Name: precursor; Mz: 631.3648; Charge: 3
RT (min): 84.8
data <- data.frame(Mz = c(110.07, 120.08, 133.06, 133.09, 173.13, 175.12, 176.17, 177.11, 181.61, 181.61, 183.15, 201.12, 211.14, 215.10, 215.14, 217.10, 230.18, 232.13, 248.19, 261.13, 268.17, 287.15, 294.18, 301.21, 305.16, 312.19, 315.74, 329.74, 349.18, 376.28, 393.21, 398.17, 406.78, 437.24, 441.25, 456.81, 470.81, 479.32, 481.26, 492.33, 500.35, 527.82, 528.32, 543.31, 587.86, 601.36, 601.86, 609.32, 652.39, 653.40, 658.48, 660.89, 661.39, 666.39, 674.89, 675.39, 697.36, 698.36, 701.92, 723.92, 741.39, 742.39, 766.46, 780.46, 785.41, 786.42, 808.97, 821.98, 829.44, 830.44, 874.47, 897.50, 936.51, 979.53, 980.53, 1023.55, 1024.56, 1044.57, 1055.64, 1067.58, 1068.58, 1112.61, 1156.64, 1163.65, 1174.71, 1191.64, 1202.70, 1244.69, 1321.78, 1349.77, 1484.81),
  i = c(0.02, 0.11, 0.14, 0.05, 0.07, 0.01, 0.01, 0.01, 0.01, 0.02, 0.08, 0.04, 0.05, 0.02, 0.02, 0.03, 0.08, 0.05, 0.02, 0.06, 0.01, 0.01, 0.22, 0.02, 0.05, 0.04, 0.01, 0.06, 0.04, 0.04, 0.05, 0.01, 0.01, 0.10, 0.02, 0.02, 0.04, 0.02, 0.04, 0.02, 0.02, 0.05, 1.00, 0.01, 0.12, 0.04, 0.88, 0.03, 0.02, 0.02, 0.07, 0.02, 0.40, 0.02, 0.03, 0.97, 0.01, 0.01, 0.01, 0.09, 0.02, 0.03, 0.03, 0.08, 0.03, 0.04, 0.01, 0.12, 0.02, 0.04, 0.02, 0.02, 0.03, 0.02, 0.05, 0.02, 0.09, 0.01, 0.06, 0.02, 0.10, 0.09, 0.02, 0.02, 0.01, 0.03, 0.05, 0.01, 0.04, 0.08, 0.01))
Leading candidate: (tmt)-AK(tmt)PGQDFFPLTVN
Reliability: almost certain, 99%
Alternatives: none
PTMs: a TMT 6/10/11-plex tag on the N-terminus and a TMT 6/10/11-plex tag on K2 | Explained intensity: 66% | Bonds covered: 11 of 12 | Protein's organism: Escherichia coli | Neutral mass: 1891.073 Da | Cleavage: one end was not made by the enzyme
Interpreted peaks:
| m/z | ion |
|---|---|
| 528.32 | b6++ |
| 675.39 | b8++ |
| 601.86 | b7++ |
| 294.18 | int. PLT-H2O |
| 133.06 | y1 |
| 821.98 | b11-H2O++ |
| 120.08 | imm F |
| 723.92 | b9++ |
| 1349.77 | b8 |
| 780.46 | b10++ |
| 183.15 | int. PL-CO |
| 173.13 | int. TV-CO |
| 658.48 | b2 |
| 329.74 | b2++ |
| 1055.64 | b6 |
| 211.14 | int. PL |
| 232.13 | y2 |
| 1202.70 | b7 |
| 312.19 | int. PLT |
| 201.12 | int. TV |
| 470.81 | b5++ |
| 1321.78 | a8 |
| 666.39 | b8-H2O++ |
| 301.21 | b1 |
| 215.10 | y2-NH3 |
| 215.14 | int. LT |
| 1174.71 | a7 |
| 543.31 | y5 |
| 406.78 | b4++ |

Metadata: Source organism: Escherichia coli. Sample details: strain: DH5-alpha; material: cell lysate digest; medium: LB broth. Proteins were cut into peptides with trypsin. Peptides were fragmented with HCD and the spectra were recorded on Orbitrap Fusion.